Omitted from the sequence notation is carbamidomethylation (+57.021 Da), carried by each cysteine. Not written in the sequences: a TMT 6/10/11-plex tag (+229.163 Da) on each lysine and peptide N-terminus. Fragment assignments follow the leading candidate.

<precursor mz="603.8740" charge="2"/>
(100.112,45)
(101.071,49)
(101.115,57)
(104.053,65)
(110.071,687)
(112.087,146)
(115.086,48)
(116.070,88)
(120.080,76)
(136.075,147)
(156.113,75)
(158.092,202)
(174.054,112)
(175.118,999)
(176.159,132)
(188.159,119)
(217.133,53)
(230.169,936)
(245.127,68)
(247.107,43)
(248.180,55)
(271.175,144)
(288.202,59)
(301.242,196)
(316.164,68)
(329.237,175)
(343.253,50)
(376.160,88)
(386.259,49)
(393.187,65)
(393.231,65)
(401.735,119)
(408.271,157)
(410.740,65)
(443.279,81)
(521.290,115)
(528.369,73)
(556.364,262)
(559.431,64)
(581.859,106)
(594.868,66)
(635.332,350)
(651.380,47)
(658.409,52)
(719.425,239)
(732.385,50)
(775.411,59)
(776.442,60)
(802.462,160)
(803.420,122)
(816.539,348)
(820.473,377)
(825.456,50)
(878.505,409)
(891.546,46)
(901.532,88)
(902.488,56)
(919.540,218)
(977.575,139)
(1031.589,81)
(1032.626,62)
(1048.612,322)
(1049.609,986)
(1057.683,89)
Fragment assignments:
112.087 → immonium R-NH3
136.075 → immonium Y
158.092 → y1-NH3
175.118 → y1
230.169 → intact tag
271.175 → y2-NH3
288.202 → y2
301.242 → a1
329.237 → b1
386.259 → b2
443.279 → b3
528.369 → a4
556.364 → b4
594.868 → precursor-H2O 2+
651.380 → y5
719.425 → b5
802.462 → b6-H2O
820.473 → b6
878.505 → y8
891.546 → a7
901.532 → b7-H2O
919.540 → b7
1032.626 → b8
Putative peptide: VGGIYTVIR
ID confidence: high
Mods: only the fixed ones; Chemical formula: C53[13C]4H96N13[15N]O14; Precursor error: -0.0 ppm; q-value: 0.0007; Source protein: Glycogen [starch] synthase (NEMVEDRAFT_v1g164483, A7RZD4); Location: 30-38; Species: Nematostella vectensis; Observed mass: 1205.733 Da; Residues the ladder does not order: none

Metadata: The sample material stems from Nematostella vectensis. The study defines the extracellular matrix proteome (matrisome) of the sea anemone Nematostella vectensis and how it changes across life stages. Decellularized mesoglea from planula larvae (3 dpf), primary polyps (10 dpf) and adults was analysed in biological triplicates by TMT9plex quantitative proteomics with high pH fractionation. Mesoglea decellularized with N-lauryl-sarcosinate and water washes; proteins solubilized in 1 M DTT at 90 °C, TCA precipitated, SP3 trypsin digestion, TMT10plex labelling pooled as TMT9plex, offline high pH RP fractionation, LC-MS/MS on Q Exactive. Experimental condition: material: decellularized mesoglea (extracellular matrix). Digestion enzyme: trypsin. The instrument used was Q Exactive.